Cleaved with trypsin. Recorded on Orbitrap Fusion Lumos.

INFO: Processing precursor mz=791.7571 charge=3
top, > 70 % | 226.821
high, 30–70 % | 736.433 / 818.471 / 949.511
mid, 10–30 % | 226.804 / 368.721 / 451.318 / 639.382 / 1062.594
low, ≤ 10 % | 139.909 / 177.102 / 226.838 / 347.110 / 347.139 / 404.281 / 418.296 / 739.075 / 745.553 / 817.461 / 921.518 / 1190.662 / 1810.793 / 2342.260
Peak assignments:
y4^2+ 368.72
b1 404.28
y1 451.32
y3 639.38
y4 736.43
b5 818.47
a6 921.52
b6 949.51
b7 1062.59
b8 1190.66
Top candidate: (tmtpro)-VIN(-nh3)GFMIQGGGFEPGMK(tmtpro)
Confidence in the match: 70%
Precursor neutral mass: 2372.249 Da